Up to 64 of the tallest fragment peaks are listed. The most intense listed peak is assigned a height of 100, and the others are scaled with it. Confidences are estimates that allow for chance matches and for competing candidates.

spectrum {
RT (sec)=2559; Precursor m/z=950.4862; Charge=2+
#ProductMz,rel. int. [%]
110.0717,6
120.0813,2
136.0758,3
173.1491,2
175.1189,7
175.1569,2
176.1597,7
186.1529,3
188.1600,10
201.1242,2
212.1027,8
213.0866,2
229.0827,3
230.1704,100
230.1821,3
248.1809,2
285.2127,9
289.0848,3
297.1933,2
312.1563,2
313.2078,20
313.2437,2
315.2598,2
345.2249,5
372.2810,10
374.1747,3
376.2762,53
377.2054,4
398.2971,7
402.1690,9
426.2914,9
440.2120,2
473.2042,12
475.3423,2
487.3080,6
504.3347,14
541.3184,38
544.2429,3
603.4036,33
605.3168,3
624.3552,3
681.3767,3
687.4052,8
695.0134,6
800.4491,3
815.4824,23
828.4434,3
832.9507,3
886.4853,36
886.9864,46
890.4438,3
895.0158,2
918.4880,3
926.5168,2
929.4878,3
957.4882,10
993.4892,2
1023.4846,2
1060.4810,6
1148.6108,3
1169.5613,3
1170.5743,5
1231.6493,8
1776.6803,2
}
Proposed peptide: [TMT6plex]-M[Oxidation]IDM[Oxidation]GFEPDVQK[TMT6plex]
Assignment confidence: very high, 99%
Alternatives: nothing close
Molecular formula: C77[13C]8H136N16[15N]2O26S2 | Monoisotopic mass: 1898.9524 Da | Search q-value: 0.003 | Neutral mass: 1898.958 Da
Fragment ions: y1+ = 376.2762; y2+ = 504.3347; y3+ = 603.4036; y5+ = 815.4824; y8+ = 1148.6108; b1+ = 377.2054; b3+ = 605.3168; y2-NH3+ = 487.3080; y6-H2O+ = 926.5168; y9-CH4SO+ = 1231.6493; b2-CH4SO+ = 426.2914; b3-CH4SO+ = 541.3184; p-CH4SO++ = 918.4880; internal PDV = 312.1563; internal PDVQ = 440.2120; imm. F = 120.0813; whole tag = 230.1704

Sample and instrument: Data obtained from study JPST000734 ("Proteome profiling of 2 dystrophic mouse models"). The sample was sourced from Mus musculus. Recorded for this sample: strain: C57BL/6 background; material: tibialis anterior muscle; health: mixed: healthy and Duchenne muscular dystrophy models; time: 80 weeks of age; multiplexed genotypes: wild type, mdx, mdx52 (3 mice each); fraction: IEF fraction 18. The enzyme used for digestion was trypsin. Measured on Q Exactive (HCD).